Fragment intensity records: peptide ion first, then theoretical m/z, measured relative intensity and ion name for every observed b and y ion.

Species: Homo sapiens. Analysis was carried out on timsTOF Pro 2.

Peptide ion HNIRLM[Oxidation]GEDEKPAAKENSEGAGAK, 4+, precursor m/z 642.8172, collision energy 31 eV
495.746=76% [y10(2+)]
606.277=67% [b10(2+)]
619.305=86% [y7]
679.357=40% [y14(2+)]
733.348=35% [y8]
743.878=100% [y15(2+)]
781.414=34% [b6]
801.392=46% [y16(2+)]
862.390=46% [y9]
990.485=44% [y10]
1082.505=37% [b9]
1132.559=41% [y12]

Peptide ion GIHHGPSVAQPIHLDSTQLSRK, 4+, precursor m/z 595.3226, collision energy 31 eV
251.630=52% [b5(2+)]
308.172=24% [b3]
343.672=53% [b7(2+)]
366.722=44% [y6(2+)]
390.246=38% [y3]
393.206=56% [b8(2+)]
428.725=36% [b9(2+)]
445.231=25% [b4]
492.754=32% [b10(2+)]
502.252=29% [b5]
503.330=23% [y4]
592.823=100% [y10(2+)]
631.389=25% [y5]
649.365=59% [y11(2+)]
666.352=32% [b13(2+)]
686.337=32% [b7]
697.891=97% [y12(2+)]
722.894=8% [b14(2+)]
732.436=19% [y6]
761.920=26% [y13(2+)]
780.408=31% [b15(2+)]
785.405=30% [b8]
797.439=43% [y14(2+)]
819.468=16% [y7]
823.924=15% [b16(2+)]
846.973=21% [y15(2+)]
856.442=25% [b9]
890.489=39% [y16(2+)]
934.495=11% [y8]
939.016=31% [y17(2+)]
984.501=18% [b10]
1047.579=35% [y9]
1184.638=22% [y10]
1194.638=23% [b12]
1394.775=23% [y12]

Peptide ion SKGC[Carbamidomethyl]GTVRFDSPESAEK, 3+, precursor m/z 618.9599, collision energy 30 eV
273.156=47% [b3]
434.225=38% [y4]
554.764=46% [b10(2+)]
583.278=52% [y10(2+)]
660.320=36% [y6]
747.352=22% [y7]
820.373=100% [y15(2+)]
854.883=48% [b16(2+)]
1009.447=18% [y9]

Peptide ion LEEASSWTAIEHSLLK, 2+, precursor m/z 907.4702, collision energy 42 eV
260.197=45% [y2]
443.214=68% [b4]
460.313=92% [y4]
530.246=86% [b5]
597.372=75% [y5]
617.278=74% [b6]
726.414=100% [y6]
839.499=69% [y7]
910.536=23% [y8]
1011.583=60% [y9]
1088.526=67% [b10]
1197.663=79% [y10]
1284.695=24% [y11]
1371.727=87% [y12]

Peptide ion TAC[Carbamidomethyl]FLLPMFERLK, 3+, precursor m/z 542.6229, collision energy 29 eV
333.123=57% [b3]
346.708=58% [y5(2+)]
416.298=74% [y3]
460.755=71% [y7(2+)]
480.191=43% [b4]
517.297=74% [y8(2+)]
545.341=59% [y4]
573.839=46% [y9(2+)]
593.275=42% [b5]
647.373=100% [y10(2+)]
692.409=64% [y5]
706.359=44% [b6]
727.388=49% [y11(2+)]
762.907=79% [y12(2+)]
803.412=61% [b7]
823.449=77% [y6]
920.502=55% [y7]
1033.586=37% [y8]
1146.670=36% [y9]

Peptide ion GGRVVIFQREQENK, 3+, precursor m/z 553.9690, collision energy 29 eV
261.156=63% [y2]
469.288=52% [b5]
507.304=85% [b9(2+)]
571.825=64% [b10(2+)]
582.372=56% [b6]
635.854=59% [b11(2+)]
645.844=66% [y10(2+)]
700.376=71% [b12(2+)]
729.441=6% [b7]
757.397=100% [b13(2+)]
773.428=68% [y12(2+)]
857.499=32% [b8]
931.459=56% [y7]
1191.612=18% [y9]

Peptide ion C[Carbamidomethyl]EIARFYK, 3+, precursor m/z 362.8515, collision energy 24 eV
290.081=58% [b2]
307.176=57% [y4(2+)]
342.695=100% [y5(2+)]
399.237=34% [y6(2+)]
457.245=45% [y3]
463.758=60% [y7(2+)]
470.721=43% [b7(2+)]
613.346=17% [y4]
684.383=70% [y5]
797.467=33% [y6]

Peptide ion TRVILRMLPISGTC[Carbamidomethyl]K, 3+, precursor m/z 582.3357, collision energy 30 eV
370.250=54% [b6(2+)]
381.694=100% [y7(2+)]
465.213=23% [y4]
552.245=31% [y5]
581.807=85% [y10(2+)]
583.393=55% [b5]
597.381=85% [b10(2+)]
640.897=48% [b11(2+)]
669.408=72% [b12(2+)]
694.891=82% [y12(2+)]
719.932=93% [b13(2+)]
744.425=23% [y13(2+)]
762.381=59% [y7]
799.947=85% [b14(2+)]
1006.506=29% [y9]

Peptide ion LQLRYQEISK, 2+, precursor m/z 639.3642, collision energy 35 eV
234.145=94% [y2]
347.229=100% [y3]
355.234=93% [b3]
476.271=50% [y4]
604.330=42% [y5]
674.398=86% [b5]
767.393=70% [y6]
802.457=85% [b6]
923.495=8% [y7]
931.500=88% [b7]
1036.579=43% [y8]
1044.584=30% [b8]
1131.616=47% [b9]